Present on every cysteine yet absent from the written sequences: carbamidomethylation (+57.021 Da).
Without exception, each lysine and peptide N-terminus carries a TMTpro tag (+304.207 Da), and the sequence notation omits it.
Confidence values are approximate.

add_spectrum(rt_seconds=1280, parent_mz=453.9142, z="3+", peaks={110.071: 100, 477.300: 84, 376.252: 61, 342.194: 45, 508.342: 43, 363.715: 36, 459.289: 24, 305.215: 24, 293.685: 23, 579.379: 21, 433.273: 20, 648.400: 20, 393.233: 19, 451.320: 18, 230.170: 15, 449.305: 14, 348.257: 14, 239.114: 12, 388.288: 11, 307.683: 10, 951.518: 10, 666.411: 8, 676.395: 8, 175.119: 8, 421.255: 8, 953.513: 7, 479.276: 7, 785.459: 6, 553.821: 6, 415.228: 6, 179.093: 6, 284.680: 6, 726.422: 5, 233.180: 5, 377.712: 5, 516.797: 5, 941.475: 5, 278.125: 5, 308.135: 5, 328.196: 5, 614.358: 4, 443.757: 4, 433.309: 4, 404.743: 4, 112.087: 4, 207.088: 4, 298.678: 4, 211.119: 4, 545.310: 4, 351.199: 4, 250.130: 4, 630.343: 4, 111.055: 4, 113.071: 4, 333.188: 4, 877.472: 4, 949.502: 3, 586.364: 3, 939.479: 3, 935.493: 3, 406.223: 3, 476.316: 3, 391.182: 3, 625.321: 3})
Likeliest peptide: ATHS(+79.97)AGK (confidence 99%)
Chemical formula: C43[13C]14H97N12[15N]4O19P; Calculated monoisotopic mass: 1358.7205 Da; Explained intensity: 67%; Bond coverage: 6 of 6; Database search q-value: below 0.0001; From protein: Netrin receptor DCC (DCC, P43146); Protein positions: 1134-1140; Organism: Homo sapiens; Measured neutral mass: 1358.721 Da; Order not shown by the fragments: none
Ions assigned: imm(H) 110.071, b2 477.300, b1 376.252, b4-H3PO4^2 342.194, y2 508.342, b2-H2O 459.289, cleaved tag 305.215, y3 579.379, y4-H3PO4 648.400, y5-H3PO4^2 393.233, y1 451.320, a2 449.305, a1 348.257, internal TH 239.114, b3^2 307.683, precursor-H3PO4^3 421.255, y5-H3PO4 785.459, b5-H3PO4^2 377.712, b3 614.358, y6-H3PO4^2 443.757, y1-H2O 433.309, b3-H2O^2 298.678, internal TH-CO 211.119, a3 586.364, b6-H3PO4^2 406.223, b4^2 391.182

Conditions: Sample species: Homo sapiens. enzyme=trypsin. Tandem mass spectra were obtained on Orbitrap Fusion Lumos by means of HCD fragmentation.